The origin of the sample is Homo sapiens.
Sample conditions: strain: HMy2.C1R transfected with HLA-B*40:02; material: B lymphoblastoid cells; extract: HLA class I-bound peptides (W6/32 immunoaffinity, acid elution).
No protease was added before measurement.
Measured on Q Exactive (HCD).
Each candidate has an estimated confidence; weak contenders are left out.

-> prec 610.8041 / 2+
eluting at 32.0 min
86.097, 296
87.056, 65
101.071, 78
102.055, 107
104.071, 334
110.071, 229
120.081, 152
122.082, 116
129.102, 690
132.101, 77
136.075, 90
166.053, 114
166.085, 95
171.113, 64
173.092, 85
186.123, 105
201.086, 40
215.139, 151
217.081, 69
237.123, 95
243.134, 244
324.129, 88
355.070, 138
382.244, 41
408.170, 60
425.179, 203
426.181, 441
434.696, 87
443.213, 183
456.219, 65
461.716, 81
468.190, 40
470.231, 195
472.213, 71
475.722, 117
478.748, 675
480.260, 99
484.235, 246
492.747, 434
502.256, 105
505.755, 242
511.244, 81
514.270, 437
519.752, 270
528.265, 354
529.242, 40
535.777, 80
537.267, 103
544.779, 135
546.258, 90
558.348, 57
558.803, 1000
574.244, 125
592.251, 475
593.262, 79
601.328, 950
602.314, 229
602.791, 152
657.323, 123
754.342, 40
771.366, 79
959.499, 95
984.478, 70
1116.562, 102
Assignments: 166.085 -> y1+ +F; 237.123 -> y2+ +A; 201.086 -> b2+ +AE; 472.213 -> b4+ +RD; 529.242 -> b5+ +G; 657.323 -> b6+ +K; 771.366 -> b7+ +N; 443.213 -> b8++ +N; 984.478 -> b9+ +V; 492.747 -> b9++; 528.265 -> b10++ +A; 502.256 -> y9-NH3++; 754.342 -> b7-NH3+; 434.696 -> b8-NH3++; 484.235 -> b9-NH3++; 519.752 -> b10-NH3++; 173.092 -> a2+; 87.056 -> immonium N; 102.055 -> immonium E; 120.081 -> immonium F
Candidate peptides:
  AERDGKNNVAF, 99%
PTMs: none
Chemical formula: C51H81N17O18
Precursor mass error: -0.7 ppm
Bond coverage: 8 of 10
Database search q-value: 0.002
From protein: Coatomer subunit beta' (COPB2, P35606)
Taxon: Homo sapiens